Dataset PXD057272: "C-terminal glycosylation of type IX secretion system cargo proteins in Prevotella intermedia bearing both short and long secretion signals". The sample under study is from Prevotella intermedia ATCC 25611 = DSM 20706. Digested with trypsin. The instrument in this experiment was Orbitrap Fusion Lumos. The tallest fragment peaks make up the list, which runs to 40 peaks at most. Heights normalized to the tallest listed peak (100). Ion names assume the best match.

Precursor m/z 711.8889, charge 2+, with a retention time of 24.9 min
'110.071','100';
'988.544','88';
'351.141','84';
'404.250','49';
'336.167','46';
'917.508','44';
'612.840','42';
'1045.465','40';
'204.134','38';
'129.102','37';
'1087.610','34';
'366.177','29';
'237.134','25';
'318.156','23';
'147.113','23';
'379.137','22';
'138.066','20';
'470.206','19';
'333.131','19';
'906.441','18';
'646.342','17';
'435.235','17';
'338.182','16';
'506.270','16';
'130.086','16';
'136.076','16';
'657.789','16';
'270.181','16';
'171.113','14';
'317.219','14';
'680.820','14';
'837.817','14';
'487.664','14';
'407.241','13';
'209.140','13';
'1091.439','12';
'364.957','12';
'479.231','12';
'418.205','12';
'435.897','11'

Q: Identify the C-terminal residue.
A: That is lysine (K).

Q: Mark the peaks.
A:
147.113,y1
204.134,y2
317.219,y3
404.250,y4
917.508,y10
988.544,y11
1087.610,y12
612.840,y13²⁺
336.167,b3
435.235,b4
506.270,b5
418.205,b9²⁺
906.441,b10
129.102,y1-H2O
130.086,y1-NH3
318.156,b3-H2O
171.113,a2
407.241,a4
209.140,int(HV-CO)
237.134,int(HV)
338.182,int(THV)
110.071,immonium H

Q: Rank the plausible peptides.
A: PTHVAGSANAISIGK
Certainty: very strong

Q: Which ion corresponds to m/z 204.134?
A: Peak at m/z 204.134, assigned y2: the last 2 residues (GK), charge 1+.

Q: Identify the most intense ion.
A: The ion at m/z 110.071 is immonium H, corresponding to the immonium ion of histidine.